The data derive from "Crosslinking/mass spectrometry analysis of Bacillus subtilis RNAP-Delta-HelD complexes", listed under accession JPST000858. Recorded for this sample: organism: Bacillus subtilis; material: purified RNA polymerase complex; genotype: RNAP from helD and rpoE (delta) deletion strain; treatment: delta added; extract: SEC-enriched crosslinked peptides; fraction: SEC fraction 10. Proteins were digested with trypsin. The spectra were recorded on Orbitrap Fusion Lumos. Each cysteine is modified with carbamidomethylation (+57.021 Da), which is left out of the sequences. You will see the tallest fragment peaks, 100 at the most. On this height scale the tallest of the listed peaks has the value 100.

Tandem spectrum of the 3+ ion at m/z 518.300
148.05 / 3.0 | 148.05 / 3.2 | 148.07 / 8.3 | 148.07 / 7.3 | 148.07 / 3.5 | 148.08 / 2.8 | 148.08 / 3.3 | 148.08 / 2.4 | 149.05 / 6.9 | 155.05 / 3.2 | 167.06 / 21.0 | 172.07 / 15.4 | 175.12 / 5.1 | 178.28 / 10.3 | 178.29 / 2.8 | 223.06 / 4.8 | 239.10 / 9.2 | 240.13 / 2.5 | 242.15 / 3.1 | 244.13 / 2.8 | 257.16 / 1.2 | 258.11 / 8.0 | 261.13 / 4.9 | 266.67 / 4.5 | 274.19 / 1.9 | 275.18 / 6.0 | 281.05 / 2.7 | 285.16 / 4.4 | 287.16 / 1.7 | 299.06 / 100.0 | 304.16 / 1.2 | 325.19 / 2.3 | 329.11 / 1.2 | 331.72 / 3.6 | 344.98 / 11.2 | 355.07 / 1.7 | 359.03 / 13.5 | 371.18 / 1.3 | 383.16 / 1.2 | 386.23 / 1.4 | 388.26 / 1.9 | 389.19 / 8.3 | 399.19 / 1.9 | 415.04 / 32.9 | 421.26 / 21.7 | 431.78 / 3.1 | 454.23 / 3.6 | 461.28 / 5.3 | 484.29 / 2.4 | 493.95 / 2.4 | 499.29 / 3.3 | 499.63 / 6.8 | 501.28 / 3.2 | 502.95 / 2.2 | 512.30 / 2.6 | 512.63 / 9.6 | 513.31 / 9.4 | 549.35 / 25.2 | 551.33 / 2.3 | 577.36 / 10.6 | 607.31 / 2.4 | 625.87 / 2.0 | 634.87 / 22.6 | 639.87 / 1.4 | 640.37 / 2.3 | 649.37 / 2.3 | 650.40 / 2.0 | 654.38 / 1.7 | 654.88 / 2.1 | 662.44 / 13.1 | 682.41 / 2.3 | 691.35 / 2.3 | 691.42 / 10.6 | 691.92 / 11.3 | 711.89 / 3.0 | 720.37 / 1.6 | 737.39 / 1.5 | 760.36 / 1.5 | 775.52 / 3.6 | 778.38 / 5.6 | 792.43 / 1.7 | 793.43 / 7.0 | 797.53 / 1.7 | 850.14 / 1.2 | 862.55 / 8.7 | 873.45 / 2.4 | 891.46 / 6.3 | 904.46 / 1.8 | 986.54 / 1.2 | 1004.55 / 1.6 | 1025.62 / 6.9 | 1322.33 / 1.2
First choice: GNLDKYSLLKFVR
ID confidence: confident
Molecular formula: C72H117N19O19; Observed mass: 1551.878 Da; Residues the ladder does not order: none
Ions assigned:
175.12	y1+
274.19	y2+
421.26	y3+
549.35	y4+
275.18	y4++
662.44	y5+
331.72	y5++
775.52	y6+
388.26	y6++
862.55	y7+
431.78	y7++
1025.62	y8+
513.31	y8++
577.36	y9++
634.87	y10++
691.42	y11++
461.28	y11+++
499.29	y12+++
172.07	b2+
285.16	b3+
691.35	b6+
778.38	b7+
891.46	b8+
1004.55	b9+
266.67	y4-NH3++
625.87	y10-H2O++
682.41	y11-H2O++
155.05	b2-NH3+
383.16	b4-NH3+
760.36	b7-H2O+
873.45	b8-H2O+
986.54	b9-H2O+
257.16	a3+
512.30	parent-H2O+++
512.63	parent-NH3+++
691.92	y11++ iso1